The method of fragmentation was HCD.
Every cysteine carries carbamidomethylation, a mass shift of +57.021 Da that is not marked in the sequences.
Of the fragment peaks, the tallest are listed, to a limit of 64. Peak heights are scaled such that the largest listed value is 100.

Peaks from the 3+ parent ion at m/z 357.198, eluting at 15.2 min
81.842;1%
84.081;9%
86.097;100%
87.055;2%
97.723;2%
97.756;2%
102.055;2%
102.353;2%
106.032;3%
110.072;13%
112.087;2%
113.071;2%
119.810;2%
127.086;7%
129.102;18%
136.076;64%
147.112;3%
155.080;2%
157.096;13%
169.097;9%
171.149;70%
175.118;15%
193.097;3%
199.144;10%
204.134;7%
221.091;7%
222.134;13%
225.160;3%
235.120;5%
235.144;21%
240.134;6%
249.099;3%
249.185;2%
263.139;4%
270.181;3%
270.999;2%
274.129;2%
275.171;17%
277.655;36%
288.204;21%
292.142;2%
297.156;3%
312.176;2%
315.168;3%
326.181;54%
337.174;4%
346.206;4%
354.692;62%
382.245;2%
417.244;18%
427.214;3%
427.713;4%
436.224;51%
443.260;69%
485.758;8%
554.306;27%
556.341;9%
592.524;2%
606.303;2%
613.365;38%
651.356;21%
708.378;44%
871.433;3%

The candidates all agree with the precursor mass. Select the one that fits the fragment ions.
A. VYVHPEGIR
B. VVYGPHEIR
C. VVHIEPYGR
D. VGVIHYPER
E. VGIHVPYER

B: VVYGPHEIR.

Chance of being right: 99%
Ions assigned: imm. L/I (86.097) | imm. E (102.055) | imm. H (110.072) | imm. R-NH3 (112.087) | GP-CO internal (127.086) | imm. Y (136.076) | GP internal (155.080) | a2 (171.149) | y1 (175.118) | YG-CO internal (193.097) | b2 (199.144) | YG internal (221.091) | PH internal (235.120) | VY-CO internal (235.144) | VY internal (263.139) | y4^2 (277.655) | y2 (288.204) | GPH internal (292.142) | y5^2 (326.181) | y6^2 (354.692) | y3 (417.244) | y7-H2O^2 (427.214) | y7-NH3^2 (427.713) | y7^2 (436.224) | y8^2 (485.758) | y4 (554.306) | y5 (651.356) | y6 (708.378) | y7 (871.433)